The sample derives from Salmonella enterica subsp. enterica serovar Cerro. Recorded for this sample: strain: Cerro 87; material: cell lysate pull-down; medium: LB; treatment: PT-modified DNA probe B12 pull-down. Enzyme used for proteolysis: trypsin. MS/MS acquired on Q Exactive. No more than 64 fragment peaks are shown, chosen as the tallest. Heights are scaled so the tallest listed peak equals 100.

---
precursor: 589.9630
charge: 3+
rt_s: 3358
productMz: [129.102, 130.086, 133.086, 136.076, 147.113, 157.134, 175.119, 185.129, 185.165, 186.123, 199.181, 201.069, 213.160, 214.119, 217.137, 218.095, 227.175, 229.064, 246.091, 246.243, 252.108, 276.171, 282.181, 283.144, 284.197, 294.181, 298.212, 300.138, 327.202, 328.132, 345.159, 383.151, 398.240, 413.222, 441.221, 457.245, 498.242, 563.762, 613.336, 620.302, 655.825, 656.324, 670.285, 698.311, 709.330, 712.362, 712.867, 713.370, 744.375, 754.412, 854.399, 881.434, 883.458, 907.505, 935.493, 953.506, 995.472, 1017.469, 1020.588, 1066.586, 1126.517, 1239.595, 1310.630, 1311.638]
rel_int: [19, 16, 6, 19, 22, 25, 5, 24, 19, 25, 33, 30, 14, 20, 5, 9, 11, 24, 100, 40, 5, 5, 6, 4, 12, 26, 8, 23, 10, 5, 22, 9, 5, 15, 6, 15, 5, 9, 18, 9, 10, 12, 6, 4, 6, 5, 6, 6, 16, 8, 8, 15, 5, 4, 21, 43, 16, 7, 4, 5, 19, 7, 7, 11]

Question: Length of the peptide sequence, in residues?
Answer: Residue count: 15.

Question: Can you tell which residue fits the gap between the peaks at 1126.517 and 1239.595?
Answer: The interval measures 113.078 and matches leucine or isoleucine (L/I), residue mass 113.084.

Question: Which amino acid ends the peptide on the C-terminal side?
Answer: It is lysine (K).

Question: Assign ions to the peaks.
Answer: 246.091 (b(2)), 294.181 (y(2)), 157.134 (int IA-CO), 186.123 (int NV-CO), 229.064 (b(2)-NH3), 185.129 (int IA), 147.113 (y(1)), 345.159 (b(3)), 214.119 (int NV), 1126.517 (y(9)), 185.165 (int VI-CO), 129.102 (y(1)-H2O), 136.076 (imm. Y), 613.336 (y(5)), 130.086 (y(1)-NH3), 995.472 (y(8)), 744.375 (y(6)), 457.245 (y(3)), 881.434 (y(7)), 213.160 (int VI), 656.324 (b(12)(2+)), 284.197 (int VIA), 1311.638 (b(12)), 655.825 (y(11)(2+)), 327.202 (int NVI), 620.302 (y(10)(2+)), 563.762 (y(9)(2+)), 383.151 (int MNH), 218.095 (a(2)), 298.212 (int IAI), 1310.630 (y(11)), 1239.595 (y(10)), 713.370 (y(12)(2+)+2i), 712.867 (y(12)(2+)+i), 441.221 (y(7)(2+)), 498.242 (y(8)(2+)), 712.362 (y(12)(2+)), 328.132 (b(3)-NH3), 398.240 (int NVIA), 252.108 (int NH), 276.171 (y(2)-H2O)

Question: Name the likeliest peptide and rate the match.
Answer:
  MNVIAIMNHMGVYFK (high)

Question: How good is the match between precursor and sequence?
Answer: Calculated m/z: 589.9630; error: +0.1 ppm.

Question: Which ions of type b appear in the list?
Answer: b2, b3 and b12.

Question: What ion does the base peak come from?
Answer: m/z 246.091 is b(2): the first 2 residues (MN), charge 1+.

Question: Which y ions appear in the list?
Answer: y1, y2, y3, y5, y6, y7, y8, y9, y10, y11 and y12.